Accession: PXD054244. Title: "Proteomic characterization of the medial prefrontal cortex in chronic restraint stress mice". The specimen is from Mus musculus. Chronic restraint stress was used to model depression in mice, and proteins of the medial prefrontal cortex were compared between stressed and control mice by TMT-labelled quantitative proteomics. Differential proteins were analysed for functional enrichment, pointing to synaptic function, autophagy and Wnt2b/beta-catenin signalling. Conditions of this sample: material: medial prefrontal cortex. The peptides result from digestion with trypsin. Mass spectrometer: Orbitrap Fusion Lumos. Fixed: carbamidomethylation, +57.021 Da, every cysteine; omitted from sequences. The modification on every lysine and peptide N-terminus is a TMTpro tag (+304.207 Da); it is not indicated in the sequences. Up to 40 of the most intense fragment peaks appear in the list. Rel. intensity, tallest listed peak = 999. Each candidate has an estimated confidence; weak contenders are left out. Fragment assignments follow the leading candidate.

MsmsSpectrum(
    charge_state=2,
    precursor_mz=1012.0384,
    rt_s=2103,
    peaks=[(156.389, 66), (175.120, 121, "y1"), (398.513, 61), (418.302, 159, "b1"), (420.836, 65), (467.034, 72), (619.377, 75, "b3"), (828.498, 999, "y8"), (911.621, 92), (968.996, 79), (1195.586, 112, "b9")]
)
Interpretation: LSNAESSSDPAILSTAR (high, 90%)
Modified residues: only the fixed ones
Elemental formula: C78[13C]7H144N22[15N]2O32
Monoisotopic mass: 2022.0554 Da
Matched intensity: 77%
Protein match: CST complex subunit STN1 (Stn1, Q8K2X3)
Residues: 99-115
Neutral mass: 2022.062 Da